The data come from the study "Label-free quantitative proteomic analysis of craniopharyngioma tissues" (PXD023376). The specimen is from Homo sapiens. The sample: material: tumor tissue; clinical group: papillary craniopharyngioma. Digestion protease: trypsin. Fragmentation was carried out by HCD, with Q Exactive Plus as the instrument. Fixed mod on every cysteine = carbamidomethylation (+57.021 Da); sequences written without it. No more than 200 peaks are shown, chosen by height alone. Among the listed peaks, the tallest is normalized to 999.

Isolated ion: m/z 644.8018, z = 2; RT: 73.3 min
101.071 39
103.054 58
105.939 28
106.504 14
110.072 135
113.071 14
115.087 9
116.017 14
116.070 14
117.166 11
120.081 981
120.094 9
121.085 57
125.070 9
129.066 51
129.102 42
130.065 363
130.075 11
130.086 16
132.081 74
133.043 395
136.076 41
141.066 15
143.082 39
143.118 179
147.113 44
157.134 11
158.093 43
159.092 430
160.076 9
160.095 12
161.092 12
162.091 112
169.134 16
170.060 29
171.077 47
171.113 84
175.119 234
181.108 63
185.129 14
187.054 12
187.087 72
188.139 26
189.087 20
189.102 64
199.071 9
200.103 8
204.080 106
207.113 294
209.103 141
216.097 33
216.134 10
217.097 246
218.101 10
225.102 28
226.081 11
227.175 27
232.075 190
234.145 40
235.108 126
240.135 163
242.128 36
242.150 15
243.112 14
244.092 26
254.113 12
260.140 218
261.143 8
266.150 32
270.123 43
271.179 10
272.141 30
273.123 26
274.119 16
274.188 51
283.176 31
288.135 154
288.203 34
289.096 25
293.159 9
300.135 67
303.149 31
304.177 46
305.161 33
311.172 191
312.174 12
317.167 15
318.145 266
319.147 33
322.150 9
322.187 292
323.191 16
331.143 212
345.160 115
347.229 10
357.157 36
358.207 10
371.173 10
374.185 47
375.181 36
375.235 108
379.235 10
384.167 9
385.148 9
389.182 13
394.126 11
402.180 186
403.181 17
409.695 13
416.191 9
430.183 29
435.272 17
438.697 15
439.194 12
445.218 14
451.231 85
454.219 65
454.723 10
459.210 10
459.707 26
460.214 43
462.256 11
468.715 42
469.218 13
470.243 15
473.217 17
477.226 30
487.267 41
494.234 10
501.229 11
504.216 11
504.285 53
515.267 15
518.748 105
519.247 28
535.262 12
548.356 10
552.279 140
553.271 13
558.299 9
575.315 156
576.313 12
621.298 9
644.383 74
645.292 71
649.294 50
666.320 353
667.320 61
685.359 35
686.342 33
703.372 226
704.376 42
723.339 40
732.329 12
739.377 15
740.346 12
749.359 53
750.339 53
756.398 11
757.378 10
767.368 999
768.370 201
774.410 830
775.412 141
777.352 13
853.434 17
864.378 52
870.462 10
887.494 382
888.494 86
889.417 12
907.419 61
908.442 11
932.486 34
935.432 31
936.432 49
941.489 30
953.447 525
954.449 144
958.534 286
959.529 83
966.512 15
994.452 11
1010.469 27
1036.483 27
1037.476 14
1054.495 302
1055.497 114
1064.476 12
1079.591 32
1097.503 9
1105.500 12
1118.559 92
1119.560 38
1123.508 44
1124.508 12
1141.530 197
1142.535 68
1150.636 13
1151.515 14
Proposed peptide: FSTWTNTEFR
Match confidence: 99%
Molecular formula: C59H81N15O18 | Precursor mass error: +0.5 ppm | Matched intensity: 48% | Bonds covered: 9 of 9 | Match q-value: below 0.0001 | Measured neutral mass: 1287.589 Da
Peak identities: 120.081 is F immonium; 121.085 is F immonium M+1; 158.093 is y1-NH3; 159.092 is W immonium; 160.095 is W immonium M+1; 161.092 is internal-ST-CO; 171.077 is internal-ST-H2O; 175.119 is y1; 189.087 is internal-ST; 207.113 is a2; 216.097 is internal-TN; 217.097 is b2-H2O; 218.101 is b2-H2O M+1; 235.108 is b2; 260.140 is internal-TW-CO; 261.143 is internal-TW-CO M+1; 270.123 is internal-TW-H2O; 288.135 is internal-TW; 304.177 is y2-H2O; 305.161 is y2-NH3; 318.145 is b3-H2O; 319.147 is b3-H2O M+1; 322.187 is y2; 323.191 is y2 M+1; 371.173 is internal-TWT-H2O; 375.181 is y6-H2O^2+; 389.182 is internal-TWT; 451.231 is y3; 468.715 is y7-NH3^2+; 469.218 is y7-NH3^2+ M+1; 477.226 is y7^2+; 518.748 is y8-H2O^2+; 519.247 is y8-H2O^2+ M+1; 552.279 is y4; 649.294 is y5-NH3; 666.320 is y5; 667.320 is y5 M+1; 749.359 is y6-H2O; 750.339 is y6-NH3; 767.368 is y6; 768.370 is y6 M+1; 935.432 is y7-H2O; 953.447 is y7; 954.449 is y7 M+1; 1036.483 is y8-H2O; 1054.495 is y8; 1055.497 is y8 M+1; 1123.508 is y9-H2O; 1124.508 is y9-H2O M+1; 1141.530 is y9; 1142.535 is y9 M+1
Probable second peptide in the scan: GLCAIAQAESLR (2+), giving 171.113 is b2; 288.203 is y2; 331.143 is b3; 375.235 is y3; 402.180 is b4; 515.267 is b5; 575.315 is y5; 703.372 is y6; 774.410 is y7; 887.494 is y8; 958.534 is y9; 1118.559 is y10